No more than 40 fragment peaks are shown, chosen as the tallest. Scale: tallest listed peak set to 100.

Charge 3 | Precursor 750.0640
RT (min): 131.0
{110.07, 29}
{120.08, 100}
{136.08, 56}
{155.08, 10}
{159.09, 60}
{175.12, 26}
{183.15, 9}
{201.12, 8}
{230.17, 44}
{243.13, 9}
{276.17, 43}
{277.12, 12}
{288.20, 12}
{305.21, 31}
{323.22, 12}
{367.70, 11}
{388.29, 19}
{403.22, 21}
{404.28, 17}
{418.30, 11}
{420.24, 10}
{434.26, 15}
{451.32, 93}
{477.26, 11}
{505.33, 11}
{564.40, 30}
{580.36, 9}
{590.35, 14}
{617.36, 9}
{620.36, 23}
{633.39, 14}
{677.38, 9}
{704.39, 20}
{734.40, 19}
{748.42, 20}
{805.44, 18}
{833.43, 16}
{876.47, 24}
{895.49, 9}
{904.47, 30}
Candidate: [+304.2071]-DGLNEAWADLLELIDTR (prob. 99%)
Modified residues: a TMTpro tag on the N-terminus
Chemical formula: C93[13C]7H159N23[15N]2O33
Mass error: -0.3 ppm
Explained intensity: 33%
Protein's organism: Homo sapiens
Order not shown by the fragments: W7-E12, L13-D15
Ion assignments:
175.12: y1
276.17: y2
617.36: y5
420.24: b1
477.26: b2
590.35: b3
704.39: b4
833.43: b5
904.47: b6
805.44: a5
876.47: a6
159.09: Imm-W
305.21: whole tag

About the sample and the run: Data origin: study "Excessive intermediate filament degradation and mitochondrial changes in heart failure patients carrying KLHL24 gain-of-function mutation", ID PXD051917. Source organism: Homo sapiens. The peptides come from proteins digested with trypsin. Instrument = Orbitrap Exploris 480; fragmentation = HCD.